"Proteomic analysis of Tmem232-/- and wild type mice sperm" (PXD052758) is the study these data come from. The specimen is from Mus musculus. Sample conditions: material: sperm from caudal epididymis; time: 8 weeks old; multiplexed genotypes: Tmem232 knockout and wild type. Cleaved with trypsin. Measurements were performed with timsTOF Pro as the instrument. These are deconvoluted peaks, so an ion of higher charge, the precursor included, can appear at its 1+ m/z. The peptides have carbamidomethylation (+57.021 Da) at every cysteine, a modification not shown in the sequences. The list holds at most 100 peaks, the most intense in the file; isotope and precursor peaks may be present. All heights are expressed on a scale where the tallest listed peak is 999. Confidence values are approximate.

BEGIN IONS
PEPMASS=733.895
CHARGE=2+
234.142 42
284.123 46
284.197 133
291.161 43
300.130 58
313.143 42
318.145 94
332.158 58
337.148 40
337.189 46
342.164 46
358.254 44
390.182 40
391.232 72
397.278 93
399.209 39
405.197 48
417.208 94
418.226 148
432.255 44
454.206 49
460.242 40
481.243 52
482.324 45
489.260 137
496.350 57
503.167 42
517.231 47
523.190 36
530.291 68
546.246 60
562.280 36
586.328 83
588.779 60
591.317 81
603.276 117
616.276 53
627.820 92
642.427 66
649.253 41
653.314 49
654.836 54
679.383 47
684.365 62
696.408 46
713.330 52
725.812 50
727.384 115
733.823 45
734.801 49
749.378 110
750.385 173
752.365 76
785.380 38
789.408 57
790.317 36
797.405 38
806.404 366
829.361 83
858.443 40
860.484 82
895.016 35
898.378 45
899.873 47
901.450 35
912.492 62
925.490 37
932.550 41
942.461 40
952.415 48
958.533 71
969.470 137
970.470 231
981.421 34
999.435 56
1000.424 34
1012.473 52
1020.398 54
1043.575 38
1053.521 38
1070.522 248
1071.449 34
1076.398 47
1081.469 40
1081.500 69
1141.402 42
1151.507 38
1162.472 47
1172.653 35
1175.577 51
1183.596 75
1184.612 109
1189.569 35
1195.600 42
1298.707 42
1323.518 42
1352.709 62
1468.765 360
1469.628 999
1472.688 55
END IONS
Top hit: LGILDM[Oxidation]FLGCIAK [65%] or other [35%]
Precursor neutral mass: 1465.775 Da
Peak identities:
  806.40 b7
  1070.52 y9
  284.20 b3
  397.28 b4
  1183.60 y10